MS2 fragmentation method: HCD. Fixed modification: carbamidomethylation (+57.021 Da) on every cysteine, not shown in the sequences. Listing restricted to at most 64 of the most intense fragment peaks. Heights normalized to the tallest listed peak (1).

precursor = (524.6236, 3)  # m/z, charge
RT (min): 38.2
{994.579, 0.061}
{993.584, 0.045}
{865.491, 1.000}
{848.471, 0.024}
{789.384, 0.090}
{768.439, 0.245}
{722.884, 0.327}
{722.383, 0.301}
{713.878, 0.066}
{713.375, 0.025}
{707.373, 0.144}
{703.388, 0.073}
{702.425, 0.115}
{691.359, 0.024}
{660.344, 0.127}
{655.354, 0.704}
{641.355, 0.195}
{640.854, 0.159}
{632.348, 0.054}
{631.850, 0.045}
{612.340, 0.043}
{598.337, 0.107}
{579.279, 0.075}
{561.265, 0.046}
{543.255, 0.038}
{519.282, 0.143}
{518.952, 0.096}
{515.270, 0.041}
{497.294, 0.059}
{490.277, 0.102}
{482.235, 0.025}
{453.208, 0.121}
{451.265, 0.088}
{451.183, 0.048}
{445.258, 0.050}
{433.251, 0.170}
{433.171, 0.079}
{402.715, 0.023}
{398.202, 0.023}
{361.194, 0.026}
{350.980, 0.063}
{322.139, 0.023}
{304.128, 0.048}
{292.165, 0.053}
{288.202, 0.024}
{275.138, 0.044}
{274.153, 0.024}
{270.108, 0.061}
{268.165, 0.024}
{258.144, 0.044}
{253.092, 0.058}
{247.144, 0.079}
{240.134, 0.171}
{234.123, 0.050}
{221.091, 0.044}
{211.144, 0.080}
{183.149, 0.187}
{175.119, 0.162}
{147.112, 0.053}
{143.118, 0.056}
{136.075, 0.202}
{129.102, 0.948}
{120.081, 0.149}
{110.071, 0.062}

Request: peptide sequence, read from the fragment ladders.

For the precursor at m/z 524.6236 in charge state 3+, the neutral mass is 1570.849 Da.

We read the y series from the C-terminus, starting from water plus a proton (19.018):
y1 175.119: +156.101 = R
y2 288.202: +113.083 = L/I
y3 451.265: +163.063 = Y
y4 598.337: +147.072 = F
y5 655.354: +57.017 = G
y6 768.439: +113.085 = L/I
y7 865.491: +97.052 = P
y8 993.584: +128.093 = K
The gap from the last y ion to the whole peptide (MH+) is 578.27, which corresponds to an open gap

In the b series, reading runs from the N-terminus and begins at a proton (1.007):
b2 292.165: +291.158 = a gap that fits K + Y (order open)
b ion 579.279: +287.114 = a gap that fits T + W (order open)
b ion 707.373: +128.094 = K

Together the steps give [291.158][287.114]KPLGFYLR, with each open stretch written as its mass. Mass does not tell L from I, so L stands for either.

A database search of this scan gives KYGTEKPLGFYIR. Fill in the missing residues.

Gap 291.158 -> KY (291.158)
Gap 287.114 -> GTE (287.112)
Peptide mass: 1570.851 Da (calculated).

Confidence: 99%
Peak annotations:
* 120.081 = imm. F
* 136.075 = imm. Y
* 175.119 = y1
* 183.149 = int. PL-CO
* 211.144 = int. PL
* 221.091 = int. YG
* 240.134 = int. EK-H2O
* 258.144 = int. EK
* 268.165 = int. PLG
* 274.153 = b2-H2O
* 275.138 = b2-NH3
* 288.202 = y2
* 292.165 = b2
* 304.128 = int. YGT-H2O
* 322.139 = int. YGT
* 402.715 = b7^2+
* 433.251 = y7^2+
* 451.183 = int. YGTE
* 451.265 = y3
* 497.294 = y8^2+
* 518.952 = p-NH3^3+
* 519.282 = p-NH3^3+ isotope
* 561.265 = b5-H2O
* 579.279 = b5
* 598.337 = y4
* 612.340 = y10^2+
* 631.850 = y11-H2O^2+
* 632.348 = y11-H2O^2+ isotope
* 640.854 = y11^2+
* 641.355 = y11^2+ isotope
* 655.354 = y5
* 707.373 = b6
* 713.375 = y12-H2O^2+
* 722.383 = y12^2+
* 722.884 = y12^2+ isotope
* 768.439 = y6
* 848.471 = y7-NH3
* 865.491 = y7
* 993.584 = y8